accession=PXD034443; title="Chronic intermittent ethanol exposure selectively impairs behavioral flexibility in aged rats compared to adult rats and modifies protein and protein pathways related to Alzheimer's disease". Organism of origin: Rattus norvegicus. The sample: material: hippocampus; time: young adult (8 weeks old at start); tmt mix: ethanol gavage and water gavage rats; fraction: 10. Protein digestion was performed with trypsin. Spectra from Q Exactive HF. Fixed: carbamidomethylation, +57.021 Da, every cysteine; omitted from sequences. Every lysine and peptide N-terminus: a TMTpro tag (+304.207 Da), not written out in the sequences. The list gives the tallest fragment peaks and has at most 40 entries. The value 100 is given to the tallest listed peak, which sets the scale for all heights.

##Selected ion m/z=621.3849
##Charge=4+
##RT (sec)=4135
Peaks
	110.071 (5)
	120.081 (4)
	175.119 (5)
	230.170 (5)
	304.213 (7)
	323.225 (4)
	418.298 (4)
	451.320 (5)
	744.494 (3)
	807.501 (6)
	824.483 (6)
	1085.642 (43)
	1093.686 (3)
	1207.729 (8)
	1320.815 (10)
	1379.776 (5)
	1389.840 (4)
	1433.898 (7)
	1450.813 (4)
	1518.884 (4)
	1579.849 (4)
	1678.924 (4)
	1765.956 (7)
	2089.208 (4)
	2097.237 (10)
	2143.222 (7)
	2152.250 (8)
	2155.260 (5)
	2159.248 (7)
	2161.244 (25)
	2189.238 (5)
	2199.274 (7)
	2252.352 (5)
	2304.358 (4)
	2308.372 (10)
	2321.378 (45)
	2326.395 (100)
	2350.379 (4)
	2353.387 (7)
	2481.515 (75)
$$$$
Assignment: QKVENLLLEAEKR (prob. 0.90)
Modifications: only the fixed ones
Share of listed intensity explained: 11%
Backbone bonds with an ion: 8 of 12
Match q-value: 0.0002
Source protein: Rho-associated protein kinase 2 (Rock2, Q62868)
Species: Rattus norvegicus
Neutral mass: 2481.510 Da
Order taken from the database: Q1-V3, L8-E9, A10-E11
Marked peaks: 1320.82 = b6, 1207.73 = b5, 1433.90 = b7, 304.21 = y2^2+, 807.50 = y4, 175.12 = y1, 1518.88 = y10, 1389.84 = y9, 1093.69 = b4